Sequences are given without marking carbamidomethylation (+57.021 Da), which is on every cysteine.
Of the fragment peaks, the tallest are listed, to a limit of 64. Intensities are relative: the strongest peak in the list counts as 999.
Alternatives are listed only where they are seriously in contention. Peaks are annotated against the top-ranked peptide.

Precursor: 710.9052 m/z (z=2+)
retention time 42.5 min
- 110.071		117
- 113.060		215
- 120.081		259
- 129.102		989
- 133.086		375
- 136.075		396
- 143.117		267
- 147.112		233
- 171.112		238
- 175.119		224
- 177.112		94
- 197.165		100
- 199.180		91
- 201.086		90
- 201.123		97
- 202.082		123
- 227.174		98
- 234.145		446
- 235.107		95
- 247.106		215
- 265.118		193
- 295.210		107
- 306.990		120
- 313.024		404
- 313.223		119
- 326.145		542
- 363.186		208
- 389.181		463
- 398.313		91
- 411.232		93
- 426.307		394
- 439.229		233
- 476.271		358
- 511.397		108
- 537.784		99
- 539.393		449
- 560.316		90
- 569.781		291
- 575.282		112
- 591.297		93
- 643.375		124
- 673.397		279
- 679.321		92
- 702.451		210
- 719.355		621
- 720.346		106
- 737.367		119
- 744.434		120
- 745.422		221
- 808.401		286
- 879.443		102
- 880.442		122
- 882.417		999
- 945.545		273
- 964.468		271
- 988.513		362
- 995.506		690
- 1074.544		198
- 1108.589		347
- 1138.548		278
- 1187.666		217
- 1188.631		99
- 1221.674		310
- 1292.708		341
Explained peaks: 147.112 -> y_1 +K, 234.145 -> y_2 +S, 363.186 -> y_3 +E, 476.271 -> y_4 +I, 591.297 -> y_5 +D, 719.355 -> y_7 +GA, 882.417 -> y_8 +Y, 995.506 -> y_9 +L, 1108.589 -> y_10 +L, 1221.674 -> y_11 +L, 1292.708 -> y_12 +A, 313.223 -> b_3 +KAL, 426.307 -> b_4 +L, 539.393 -> b_5 +L, 702.451 -> b_6 +Y, 945.545 -> b_9 +GAD, 1187.666 -> b_11 +IE, 129.102 -> y_1-H2O, 295.210 -> b_3-H2O, 398.313 -> a_4, 511.397 -> a_5, 199.180 -> LL-CO internal, 227.174 -> LL internal, 136.075 -> imm(Y)
Call: KALLLYGADIESK
Match probability: 0.99
Modified residues: none | Molecular formula: C65H109N15O20 | Monoisotopic mass: 1419.7973 Da | Mass error: -1.0 ppm | Matched intensity: 51% | Backbone bonds with an ion: 11 of 12 | Neutral mass: 1419.796 Da | Order not fixed by the main ion series: G7-A8

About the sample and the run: The sample was sourced from Homo sapiens. Peptides were fragmented with HCD.